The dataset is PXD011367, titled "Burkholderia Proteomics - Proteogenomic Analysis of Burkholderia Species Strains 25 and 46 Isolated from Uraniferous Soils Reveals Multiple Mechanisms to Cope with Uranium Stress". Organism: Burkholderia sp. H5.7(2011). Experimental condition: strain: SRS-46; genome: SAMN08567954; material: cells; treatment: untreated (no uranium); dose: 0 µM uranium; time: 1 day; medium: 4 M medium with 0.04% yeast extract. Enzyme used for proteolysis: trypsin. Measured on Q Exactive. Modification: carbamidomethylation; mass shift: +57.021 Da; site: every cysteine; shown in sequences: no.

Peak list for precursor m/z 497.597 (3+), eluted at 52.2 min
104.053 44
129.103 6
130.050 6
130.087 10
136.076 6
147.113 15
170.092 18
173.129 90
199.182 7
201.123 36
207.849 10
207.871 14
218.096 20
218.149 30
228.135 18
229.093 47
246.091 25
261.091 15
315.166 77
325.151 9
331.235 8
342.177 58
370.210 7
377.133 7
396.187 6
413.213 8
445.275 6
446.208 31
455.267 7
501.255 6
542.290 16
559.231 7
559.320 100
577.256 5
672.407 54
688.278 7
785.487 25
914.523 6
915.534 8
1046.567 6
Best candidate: TVNMMELINNIAK, 99%
Modified residues: none; Formula: C63H111N17O20S2; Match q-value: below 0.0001
Peak assignments: {"104.053": "immonium M", "129.103": "y1-H2O", "130.087": "y1-NH3", "147.113": "y1", "173.129": "a2", "201.123": "b2", "218.096": "NM-CO internal", "218.149": "y2", "228.135": "IN internal", "229.093": "NN internal", "246.091": "NM internal", "261.091": "ME internal", "315.166": "b3", "331.235": "y3", "342.177": "INN internal", "377.133": "NMM internal", "413.213": "NNIA internal", "445.275": "y4", "446.208": "b4", "542.290": "y5-NH3", "559.231": "b5-H2O", "559.320": "y5", "577.256": "b5", "672.407": "y6", "688.278": "b6-H2O", "785.487": "y7", "914.523": "y8"}